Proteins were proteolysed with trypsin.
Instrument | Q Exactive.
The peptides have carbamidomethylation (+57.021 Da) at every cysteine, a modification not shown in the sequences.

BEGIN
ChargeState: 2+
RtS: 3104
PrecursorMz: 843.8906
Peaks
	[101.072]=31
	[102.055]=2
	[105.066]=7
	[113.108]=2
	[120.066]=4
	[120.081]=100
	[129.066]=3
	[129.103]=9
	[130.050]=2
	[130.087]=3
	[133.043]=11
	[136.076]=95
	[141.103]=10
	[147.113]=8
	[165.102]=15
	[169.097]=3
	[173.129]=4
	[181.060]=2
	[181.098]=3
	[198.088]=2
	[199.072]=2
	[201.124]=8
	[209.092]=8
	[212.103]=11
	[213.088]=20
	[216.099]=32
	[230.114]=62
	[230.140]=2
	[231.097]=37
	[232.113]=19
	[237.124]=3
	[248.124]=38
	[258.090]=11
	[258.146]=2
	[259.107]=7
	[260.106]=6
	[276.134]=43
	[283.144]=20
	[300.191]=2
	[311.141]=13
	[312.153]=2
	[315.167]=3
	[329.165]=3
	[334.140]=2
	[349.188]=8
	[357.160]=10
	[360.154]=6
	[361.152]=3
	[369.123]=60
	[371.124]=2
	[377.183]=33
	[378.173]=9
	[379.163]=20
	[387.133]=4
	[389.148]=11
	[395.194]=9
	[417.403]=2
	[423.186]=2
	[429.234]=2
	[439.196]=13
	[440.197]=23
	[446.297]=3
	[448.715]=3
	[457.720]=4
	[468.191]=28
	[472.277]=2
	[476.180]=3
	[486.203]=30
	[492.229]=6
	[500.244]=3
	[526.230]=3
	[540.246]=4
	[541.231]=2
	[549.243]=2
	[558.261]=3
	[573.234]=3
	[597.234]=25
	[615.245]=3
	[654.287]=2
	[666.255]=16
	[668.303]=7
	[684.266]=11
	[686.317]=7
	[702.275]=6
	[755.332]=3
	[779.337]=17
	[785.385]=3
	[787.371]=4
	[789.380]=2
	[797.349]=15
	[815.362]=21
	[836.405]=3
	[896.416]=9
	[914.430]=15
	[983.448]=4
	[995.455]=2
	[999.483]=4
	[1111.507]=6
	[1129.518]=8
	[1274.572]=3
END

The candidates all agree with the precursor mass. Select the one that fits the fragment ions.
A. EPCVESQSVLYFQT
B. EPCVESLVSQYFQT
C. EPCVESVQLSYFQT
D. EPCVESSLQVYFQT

B, i.e. EPCVESLVSQYFQT. b and y ions with a match: 9 for A, 12 for B, 9 for C and 10 for D.

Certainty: 0.99
Peak labels: y1 at 120.066; y2 at 248.124; y3 at 395.194; y4 at 558.261; y5 at 686.317; b3 at 387.133; b4 at 486.203; b5 at 615.245; b6 at 702.275; b7 at 815.362; b8 at 914.430; b10 at 1129.518; y2-H2O at 230.114; y2-NH3 at 231.097; y3-H2O at 377.183; y4-H2O at 540.246; y4-NH3 at 541.231; y5-H2O at 668.303; y6-H2O at 755.332; b2-H2O at 209.092; b3-H2O at 369.123; b4-H2O at 468.191; b5-H2O at 597.234; b6-H2O at 684.266; b7-H2O at 797.349; b8-H2O at 896.416; b9-H2O at 983.448; b10-H2O at 1111.507; b11-H2O at 1274.572; a1 at 102.055; a7 at 787.371; internal-SL-CO at 173.129; internal-SQ-H2O at 198.088; internal-SL at 201.124; internal-SQ at 216.099; internal-CV-CO at 232.113; internal-PC at 258.090; internal-CV at 260.106; internal-FQ at 276.134; internal-YF-CO at 283.144; internal-SLV at 300.191; internal-YF at 311.141; internal-VSQ at 315.167; internal-PCV at 357.160; internal-SQY-H2O at 361.152; internal-SQY at 379.163; internal-CVE at 389.148; internal-VESL at 429.234; internal-QYF at 439.196; internal-CVES at 476.180; internal-SQYF at 526.230; internal-PCVES at 573.234; immonium Q at 101.072; immonium F at 120.081; immonium C(cam) at 133.043; immonium Y at 136.076